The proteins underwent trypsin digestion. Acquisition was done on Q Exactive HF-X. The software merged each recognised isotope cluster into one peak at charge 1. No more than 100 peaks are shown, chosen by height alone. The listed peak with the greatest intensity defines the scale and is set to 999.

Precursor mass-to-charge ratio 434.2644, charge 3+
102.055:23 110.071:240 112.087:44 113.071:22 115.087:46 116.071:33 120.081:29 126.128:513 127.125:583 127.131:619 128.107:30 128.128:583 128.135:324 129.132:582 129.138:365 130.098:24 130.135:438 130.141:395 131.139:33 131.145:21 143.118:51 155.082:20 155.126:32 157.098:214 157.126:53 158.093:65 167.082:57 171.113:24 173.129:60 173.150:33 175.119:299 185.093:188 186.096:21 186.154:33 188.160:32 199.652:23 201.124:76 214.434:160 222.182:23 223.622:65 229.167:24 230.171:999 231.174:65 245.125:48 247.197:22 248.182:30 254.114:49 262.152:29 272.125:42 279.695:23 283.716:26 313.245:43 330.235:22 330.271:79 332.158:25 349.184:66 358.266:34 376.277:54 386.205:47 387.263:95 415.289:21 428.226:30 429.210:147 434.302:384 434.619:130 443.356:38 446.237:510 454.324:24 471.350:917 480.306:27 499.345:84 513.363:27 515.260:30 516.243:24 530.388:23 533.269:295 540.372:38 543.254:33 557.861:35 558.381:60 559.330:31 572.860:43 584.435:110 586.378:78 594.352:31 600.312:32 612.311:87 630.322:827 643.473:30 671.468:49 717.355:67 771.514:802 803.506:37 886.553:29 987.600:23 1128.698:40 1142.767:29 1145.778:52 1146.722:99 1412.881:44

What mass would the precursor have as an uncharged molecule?
(m/z − 1.00728) × 3 = 1299.771 Da.

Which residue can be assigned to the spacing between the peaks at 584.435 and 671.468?
Gap: 87.033 | Match: serine (S) | Residue mass: 87.032

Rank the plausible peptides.
1. LK(+229.16)LSPSPSSR: very high

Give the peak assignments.
112.087 is imm R-NH3; 126.128 is tag reporter; 127.125 is tag reporter; 127.131 is tag reporter; 128.128 is tag reporter; 128.135 is tag reporter; 129.132 is tag reporter; 129.138 is tag reporter; 130.135 is tag reporter; 130.141 is tag reporter; 131.139 is tag reporter; 131.145 is tag reporter; 157.098 is int. SP-CO; 158.093 is y1-NH3; 167.082 is int. SP-H2O; 173.129 is int. LS-CO; 175.119 is y1; 185.093 is int. SP; 186.096 is int. SP iso1; 201.124 is int. LS; 223.622 is y4++; 230.171 is whole tag; 231.174 is whole tag iso1; 245.125 is y2-NH3; 254.114 is int. SPS-H2O; 262.152 is y2; 272.125 is int. SPS; 283.716 is b3-H2O++; 332.158 is y3-NH3; 349.184 is y3; 428.226 is y4-H2O; 429.210 is y4-NH3; 443.356 is a2; 446.237 is y4; 454.324 is b2-NH3; 471.350 is b2; 515.260 is y5-H2O; 516.243 is y5-NH3; 533.269 is y5; 540.372 is int. K(+229.16)LS-H2O; 558.381 is int. K(+229.16)LS; 584.435 is b3; 594.352 is y9++; 612.311 is y6-H2O; 630.322 is y6; 643.473 is a4; 671.468 is b4; 717.355 is y7